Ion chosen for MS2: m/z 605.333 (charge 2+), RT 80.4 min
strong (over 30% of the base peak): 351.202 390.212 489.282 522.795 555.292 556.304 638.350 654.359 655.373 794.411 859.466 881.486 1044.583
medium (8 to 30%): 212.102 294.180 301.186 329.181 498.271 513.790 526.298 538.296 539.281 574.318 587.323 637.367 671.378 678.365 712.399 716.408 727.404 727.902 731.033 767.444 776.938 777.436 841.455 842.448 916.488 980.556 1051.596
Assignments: 555.292: y5 | 556.304: b6 | 655.373: b7 | 351.202: y3 | 881.486: y8 | 859.466: b9 | 654.359: y6 | 1044.583: b11 | 638.350: b7-NH3 | 390.212: GFGK internal | 522.795: b11 2+ | 539.281: b6-NH3 | 329.181: b4 | 498.271: y4 | 637.367: b7-H2O | 841.455: b9-H2O | 301.186: a4 | 538.296: b6-H2O | 916.488: b10 | 294.180: y2 | 980.556: y9 | 712.399: b8 | 212.102: b3-H2O | 767.444: y7 | 526.298: y10 2+ | 1051.596: y10 | 513.790: b11-H2O 2+
Putative peptide: GTAVNIVGFGKF, probability 99%
Mods: none
Monoisotopic mass: 1208.6554 Da
Explained intensity: 76%
Bond coverage: 10 of 11
Peptide ends: one end was not made by the enzyme
Stretches of unproven order: G1-T2

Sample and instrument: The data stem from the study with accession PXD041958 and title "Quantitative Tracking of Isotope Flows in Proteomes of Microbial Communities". Sample details: organism: acid mine drainage microbial community; material: biofilm; time: time point 0; setting: laboratory bioreactor, 40 °C, aerobic. Digest: trypsin. Tandem mass spectra were obtained on LTQ Orbitrap Velos by means of CID fragmentation.